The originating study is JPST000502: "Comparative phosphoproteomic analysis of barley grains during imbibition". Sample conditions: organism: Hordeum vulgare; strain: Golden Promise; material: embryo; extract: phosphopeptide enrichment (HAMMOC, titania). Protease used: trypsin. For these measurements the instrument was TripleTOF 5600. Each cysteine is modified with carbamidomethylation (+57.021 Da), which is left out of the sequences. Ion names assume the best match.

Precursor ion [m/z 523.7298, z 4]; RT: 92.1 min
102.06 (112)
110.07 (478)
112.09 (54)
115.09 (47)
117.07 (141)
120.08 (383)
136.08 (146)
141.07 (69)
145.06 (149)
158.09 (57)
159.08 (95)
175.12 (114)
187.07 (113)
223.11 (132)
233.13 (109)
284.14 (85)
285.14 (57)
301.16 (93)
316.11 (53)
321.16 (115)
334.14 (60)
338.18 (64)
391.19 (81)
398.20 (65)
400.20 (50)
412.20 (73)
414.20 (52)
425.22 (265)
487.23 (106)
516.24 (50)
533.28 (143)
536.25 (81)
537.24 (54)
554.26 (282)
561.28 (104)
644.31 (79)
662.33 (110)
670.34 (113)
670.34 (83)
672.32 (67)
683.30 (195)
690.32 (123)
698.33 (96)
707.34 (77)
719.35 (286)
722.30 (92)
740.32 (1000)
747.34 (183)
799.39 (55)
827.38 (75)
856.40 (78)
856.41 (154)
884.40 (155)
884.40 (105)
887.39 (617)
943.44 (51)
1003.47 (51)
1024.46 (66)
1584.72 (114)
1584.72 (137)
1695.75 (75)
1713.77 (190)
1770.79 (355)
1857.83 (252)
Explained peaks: no ion series assigned
Interpretation: not identified
Observed mass: 2090.890 Da